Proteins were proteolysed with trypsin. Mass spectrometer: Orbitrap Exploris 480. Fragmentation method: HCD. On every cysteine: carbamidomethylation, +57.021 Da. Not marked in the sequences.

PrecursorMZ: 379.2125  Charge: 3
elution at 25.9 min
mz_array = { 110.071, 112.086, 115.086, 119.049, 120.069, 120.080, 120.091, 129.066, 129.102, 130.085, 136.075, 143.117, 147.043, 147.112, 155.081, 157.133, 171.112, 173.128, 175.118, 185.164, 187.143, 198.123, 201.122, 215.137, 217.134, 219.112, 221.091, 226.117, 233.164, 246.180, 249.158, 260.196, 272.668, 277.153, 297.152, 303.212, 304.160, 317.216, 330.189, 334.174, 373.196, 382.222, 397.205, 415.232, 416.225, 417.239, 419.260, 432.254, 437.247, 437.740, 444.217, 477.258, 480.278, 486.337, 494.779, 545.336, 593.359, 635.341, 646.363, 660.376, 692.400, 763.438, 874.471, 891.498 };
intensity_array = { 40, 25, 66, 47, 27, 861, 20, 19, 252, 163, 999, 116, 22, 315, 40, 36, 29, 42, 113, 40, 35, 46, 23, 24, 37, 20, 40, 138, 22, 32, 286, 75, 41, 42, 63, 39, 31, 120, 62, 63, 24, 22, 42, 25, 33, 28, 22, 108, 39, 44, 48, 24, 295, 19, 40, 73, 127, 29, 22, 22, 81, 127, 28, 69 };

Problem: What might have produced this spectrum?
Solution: FPQAFIERK
Certainty: 99%
Alternative assignments: none in contention

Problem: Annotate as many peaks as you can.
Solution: 147.11 [y1+] | 303.21 [y2+] | 432.25 [y3+] | 545.34 [y4+] | 692.40 [y5+] | 763.44 [y6+] | 382.22 [y6++] | 891.50 [y7+] | 494.78 [y8++] | 330.19 [y8+++] | 444.22 [b4+] | 129.10 [y1-H2O+] | 130.09 [y1-NH3+] | 415.23 [y3-NH3+] | 874.47 [y7-NH3+] | 437.25 [y7-H2O++] | 437.74 [y7-NH3++] | 217.13 [a2+] | 416.23 [a4+] | 297.15 [int(PQA)] | 112.09 [imm R-NH3] | 120.08 [imm F]